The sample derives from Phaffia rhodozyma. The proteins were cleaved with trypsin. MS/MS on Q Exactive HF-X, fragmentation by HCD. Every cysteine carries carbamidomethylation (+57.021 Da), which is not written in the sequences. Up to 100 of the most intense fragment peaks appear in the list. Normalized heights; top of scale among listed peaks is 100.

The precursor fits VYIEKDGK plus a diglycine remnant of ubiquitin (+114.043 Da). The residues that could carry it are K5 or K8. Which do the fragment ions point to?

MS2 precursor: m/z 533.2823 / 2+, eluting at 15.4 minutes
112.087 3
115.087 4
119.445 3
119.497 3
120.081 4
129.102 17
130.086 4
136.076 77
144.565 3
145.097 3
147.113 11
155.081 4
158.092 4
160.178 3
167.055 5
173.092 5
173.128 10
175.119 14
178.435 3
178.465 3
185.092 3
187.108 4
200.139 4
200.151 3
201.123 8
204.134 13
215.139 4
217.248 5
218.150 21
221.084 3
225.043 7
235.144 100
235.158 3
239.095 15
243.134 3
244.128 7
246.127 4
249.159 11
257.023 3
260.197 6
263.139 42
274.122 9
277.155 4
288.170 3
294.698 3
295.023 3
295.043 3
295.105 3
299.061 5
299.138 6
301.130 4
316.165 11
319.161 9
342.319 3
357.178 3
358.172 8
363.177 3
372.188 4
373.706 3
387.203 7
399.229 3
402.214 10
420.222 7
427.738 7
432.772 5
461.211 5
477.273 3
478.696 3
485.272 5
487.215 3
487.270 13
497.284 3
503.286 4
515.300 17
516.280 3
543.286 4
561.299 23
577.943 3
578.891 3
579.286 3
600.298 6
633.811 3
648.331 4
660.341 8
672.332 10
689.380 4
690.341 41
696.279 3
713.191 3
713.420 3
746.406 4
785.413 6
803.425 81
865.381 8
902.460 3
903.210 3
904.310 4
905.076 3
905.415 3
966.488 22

The site turns out to be K5: VYIEK[GG]DGK. A modification at K5 accounts for y1 at 147.113, y2 at 204.134 and y3 at 319.161, whereas one at K8 does not.

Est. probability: 99%
Ions assigned: 235.144 a2; 803.425 y6; 136.076 Y immonium; 263.139 b2; 690.341 y5; 561.299 y4; 966.488 y7; 129.102 y1-H2O; 204.134 y2; 249.159 internal YI-CO; 147.113 y1; 402.214 y6++; 672.332 y5-H2O; 319.161 y3; 358.172 internal K[GG]D; 600.298 internal IEK[GG]D; 785.413 y6-H2O; 485.272 internal IEK[GG]; 130.086 y1-NH3; 543.286 y4-H2O; 277.155 internal YI; 372.188 internal EK[GG]; 215.139 internal IE-CO; 648.331 internal YIEK[GG]; 187.108 y2-NH3; 243.134 internal IE; 487.215 internal EK[GG]D